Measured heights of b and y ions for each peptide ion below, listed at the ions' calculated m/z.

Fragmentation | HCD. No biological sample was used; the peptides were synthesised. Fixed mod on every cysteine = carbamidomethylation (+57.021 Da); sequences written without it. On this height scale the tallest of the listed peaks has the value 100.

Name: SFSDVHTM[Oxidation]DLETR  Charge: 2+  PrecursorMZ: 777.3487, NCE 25
276.17 60.3 y_2+
437.17 26.0 b_4+
509.73 58.4 y_8++
518.29 56.4 y_4+
559.27 68.5 y_9++
660.30 55.2 y_11++
1018.46 100.0 y_8+
1278.53 19.3 b_11+

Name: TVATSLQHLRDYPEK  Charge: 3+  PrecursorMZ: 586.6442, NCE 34
147.11 17.3 y_1+
201.12 51.6 b_2+
272.16 2.7 b_3+
276.16 2.2 y_2+
373.21 37.7 y_3+
476.27 2.8 b_9++
529.27 2.9 y_8++
536.27 26.8 y_4+
593.30 12.5 y_9++
649.85 7.3 y_10++
693.36 26.5 y_11++
743.89 32.9 y_12++
779.40 100.0 y_13++
807.40 10.0 y_6+
920.48 9.8 y_7+
951.53 6.8 b_9+
1057.54 21.7 y_8+
1185.60 24.9 y_9+
1385.72 2.2 y_11+

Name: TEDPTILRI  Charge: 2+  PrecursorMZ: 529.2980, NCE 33
132.10 0.4 y_1+
231.10 36.5 b_2+
257.69 0.4 y_4++
288.20 5.7 y_2+
308.21 0.3 y_5++
346.12 18.7 b_3+
356.74 21.9 y_6++
401.29 13.7 y_3+
414.25 1.4 y_7++
443.18 0.3 b_4+
463.75 0.2 b_8++
514.37 11.6 y_4+
544.22 0.3 b_5+
615.42 17.4 y_5+
657.31 0.2 b_6+
712.47 100.0 y_6+
827.50 33.5 y_7+
956.54 2.3 y_8+

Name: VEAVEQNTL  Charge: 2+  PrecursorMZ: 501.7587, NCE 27
132.10 35.0 y_1+
229.12 100.0 b_2+
233.15 28.3 y_2+
300.16 64.9 b_3+
347.19 4.0 y_3+
399.22 21.2 b_4+
475.25 5.9 y_4+
528.27 16.7 b_5+
604.29 3.2 y_5+
656.33 19.3 b_6+
770.37 16.5 b_7+
871.42 7.4 b_8+

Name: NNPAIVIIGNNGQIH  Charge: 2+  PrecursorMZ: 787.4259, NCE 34
156.08 100.0 y_1+
229.09 56.8 b_2+
269.16 19.9 y_2+
326.15 31.2 b_3+
397.18 50.9 b_4+
454.24 16.5 y_4+
510.27 20.6 b_5+
568.28 10.8 y_5+
609.34 17.1 b_6+
682.33 9.5 y_6+
739.35 53.8 y_7+
852.43 39.2 y_8+
965.52 31.7 y_9+
1064.58 35.0 y_10+
1177.67 10.8 y_11+
1248.71 3.9 y_12+
1345.76 6.8 y_13+
1418.78 12.7 b_14+

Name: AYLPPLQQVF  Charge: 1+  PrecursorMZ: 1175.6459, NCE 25
166.09 0.1 y_1+
235.11 0.8 b_2+
265.15 0.2 y_2+
348.19 1.3 b_3+
393.21 0.2 y_3+
445.24 1.3 b_4+
521.27 1.3 y_4+
542.30 0.8 b_5+
634.36 0.1 y_5+
655.38 2.7 b_6+
731.41 2.8 y_6+
783.44 13.2 b_7+
828.46 100.0 y_7+
911.50 9.9 b_8+
941.55 9.1 y_8+
1010.57 12.9 b_9+
1104.61 0.1 y_9+